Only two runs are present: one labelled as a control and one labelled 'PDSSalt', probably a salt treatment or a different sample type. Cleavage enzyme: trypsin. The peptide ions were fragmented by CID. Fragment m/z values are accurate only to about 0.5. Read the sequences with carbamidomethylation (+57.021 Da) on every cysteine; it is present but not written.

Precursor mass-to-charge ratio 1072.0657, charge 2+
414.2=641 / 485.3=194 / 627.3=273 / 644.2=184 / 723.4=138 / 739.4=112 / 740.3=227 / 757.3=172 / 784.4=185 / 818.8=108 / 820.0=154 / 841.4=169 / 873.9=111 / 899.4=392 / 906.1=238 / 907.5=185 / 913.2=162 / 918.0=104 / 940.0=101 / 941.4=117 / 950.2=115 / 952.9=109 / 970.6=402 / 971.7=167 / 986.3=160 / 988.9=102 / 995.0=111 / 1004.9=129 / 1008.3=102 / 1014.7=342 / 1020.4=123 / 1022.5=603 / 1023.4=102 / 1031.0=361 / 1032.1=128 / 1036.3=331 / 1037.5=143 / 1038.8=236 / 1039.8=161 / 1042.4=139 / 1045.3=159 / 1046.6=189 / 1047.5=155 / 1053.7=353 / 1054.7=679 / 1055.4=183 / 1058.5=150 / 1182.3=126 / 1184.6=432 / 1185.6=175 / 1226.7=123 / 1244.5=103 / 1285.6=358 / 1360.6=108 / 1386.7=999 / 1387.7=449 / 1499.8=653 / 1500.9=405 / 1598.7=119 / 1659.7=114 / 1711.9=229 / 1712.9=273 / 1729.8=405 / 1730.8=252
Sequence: ANSASNVITTITADDLAAPGLK 99%
Modified residues: none
Theoretical neutral mass: 2142.1168 Da
Precursor mass error: +0.0 ppm
Share of listed intensity explained: 52%
Cleavages seen: 10 of 21
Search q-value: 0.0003
Precursor neutral mass: 2142.117 Da
Residues whose order the peaks leave open: A1-S5, N6-V7, I11-T12, D15-A17, P19-K22
Peak annotations:
mz,ion
414.2,y4
485.3,y5
627.3,b7-NH3
644.2,b7
739.4,b8-H2O
740.3,b8-NH3
757.3,b8
784.4,y8
841.4,b9-NH3
899.4,y9
941.4,b10-H2O
970.6,y10
971.7,y10+i
1184.6,y12
1185.6,y12+i
1226.7,b13-H2O
1244.5,b13
1285.6,y13
1386.7,y14
1387.7,y14+i
1499.8,y15
1500.9,y15+i
1712.9,y17
1729.8,b18
1730.8,b18+i